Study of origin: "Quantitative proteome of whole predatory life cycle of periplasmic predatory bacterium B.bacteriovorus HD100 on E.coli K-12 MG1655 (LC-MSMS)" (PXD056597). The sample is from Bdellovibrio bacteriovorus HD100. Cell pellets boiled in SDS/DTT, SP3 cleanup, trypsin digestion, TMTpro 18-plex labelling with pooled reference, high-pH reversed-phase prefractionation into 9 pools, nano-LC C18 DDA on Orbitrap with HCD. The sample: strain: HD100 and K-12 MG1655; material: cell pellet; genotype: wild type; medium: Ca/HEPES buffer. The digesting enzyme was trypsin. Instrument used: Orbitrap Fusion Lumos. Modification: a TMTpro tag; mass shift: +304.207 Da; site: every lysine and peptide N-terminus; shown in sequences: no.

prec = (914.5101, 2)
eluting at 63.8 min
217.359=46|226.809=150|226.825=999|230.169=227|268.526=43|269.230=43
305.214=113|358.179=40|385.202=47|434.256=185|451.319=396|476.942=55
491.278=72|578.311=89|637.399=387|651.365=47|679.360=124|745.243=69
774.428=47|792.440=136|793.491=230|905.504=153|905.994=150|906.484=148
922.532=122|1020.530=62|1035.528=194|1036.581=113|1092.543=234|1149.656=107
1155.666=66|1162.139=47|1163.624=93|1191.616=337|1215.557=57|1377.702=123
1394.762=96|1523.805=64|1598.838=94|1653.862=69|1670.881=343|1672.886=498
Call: EGSTLNEGVWK (0.99)
Modified residues: only the fixed ones
Calculated mass: 1827.0024 Da
Precursor mass error: +1.8 ppm
Bond coverage: 10 of 10
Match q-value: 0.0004
Source protein: Fido domain-containing protein (Bd2033, Q6MLH7)
Species: Bdellovibrio bacteriovorus
Assigned peaks:
| m/z | ion |
|---|---|
| 305.214 | tag ion |
| 434.256 | b1 |
| 451.319 | y1 |
| 491.278 | b2 |
| 578.311 | b3 |
| 637.399 | y2 |
| 651.365 | a4 |
| 679.360 | b4 |
| 774.428 | b5-H2O |
| 792.440 | b5 |
| 793.491 | y4 |
| 905.504 | precursor-H2O^2 |
| 905.994 | precursor-NH3^2 |
| 906.484 | b6 |
| 922.532 | y5 |
| 1035.528 | b7 |
| 1036.581 | y6 |
| 1092.543 | b8 |
| 1149.656 | y7 |
| 1163.624 | a9 |
| 1191.616 | b9 |
| 1377.702 | b10 |
| 1394.762 | y10 |